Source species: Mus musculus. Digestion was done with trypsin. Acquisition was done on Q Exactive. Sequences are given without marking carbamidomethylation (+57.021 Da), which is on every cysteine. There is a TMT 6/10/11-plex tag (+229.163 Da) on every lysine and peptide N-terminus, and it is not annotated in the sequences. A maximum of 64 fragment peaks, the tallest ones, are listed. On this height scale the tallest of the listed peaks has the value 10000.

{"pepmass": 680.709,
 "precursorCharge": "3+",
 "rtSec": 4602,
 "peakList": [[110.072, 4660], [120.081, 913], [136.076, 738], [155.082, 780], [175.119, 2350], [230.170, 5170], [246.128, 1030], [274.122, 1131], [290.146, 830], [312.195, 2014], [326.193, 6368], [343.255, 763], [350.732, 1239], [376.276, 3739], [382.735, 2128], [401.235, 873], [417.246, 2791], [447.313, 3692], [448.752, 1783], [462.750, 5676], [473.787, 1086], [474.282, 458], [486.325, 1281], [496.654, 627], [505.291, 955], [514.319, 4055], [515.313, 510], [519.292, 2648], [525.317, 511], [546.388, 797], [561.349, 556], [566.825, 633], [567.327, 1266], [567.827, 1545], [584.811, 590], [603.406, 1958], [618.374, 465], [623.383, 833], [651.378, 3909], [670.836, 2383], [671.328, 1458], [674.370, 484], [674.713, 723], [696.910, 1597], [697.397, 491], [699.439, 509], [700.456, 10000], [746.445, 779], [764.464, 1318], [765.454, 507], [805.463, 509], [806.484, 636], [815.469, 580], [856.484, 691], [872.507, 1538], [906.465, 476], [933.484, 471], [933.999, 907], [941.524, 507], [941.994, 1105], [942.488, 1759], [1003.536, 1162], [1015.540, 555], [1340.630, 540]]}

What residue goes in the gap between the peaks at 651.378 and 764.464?
The spacing comes out at 113.086. That corresponds to leucine or isoleucine (L/I), residue mass 113.084.

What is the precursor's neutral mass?
The neutral mass is 2039.105 Da, from (m/z − 1.00728) × 3.

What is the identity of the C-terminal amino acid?
Lysine [K].

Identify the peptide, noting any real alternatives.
{"GNIHICLMGDPGVAK": 0.99}

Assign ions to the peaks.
{"immonium H": 110.072, "PG internal": 155.082, "tag ion": 230.170, "IC-CO internal": 246.128, "IC internal": 274.122, "b(4)²⁺": 326.193, "y(5)²⁺": 350.732, "y(1)": 376.276, "b(5)²⁺": 382.735, "b(2)": 401.235, "y(2)": 447.313, "b(6)²⁺": 462.750, "a(3)": 486.325, "b(3)": 514.319, "b(7)²⁺": 519.292, "y(3)": 546.388, "b(8)²⁺": 584.811, "y(4)": 603.406, "a(4)": 623.383, "b(4)": 651.378, "b(10)²⁺": 670.836, "p-H2O³⁺": 674.713, "y(5)": 700.456, "b(5)-H2O": 746.445, "b(5)": 764.464, "y(7)": 872.507, "y(8)": 1003.536}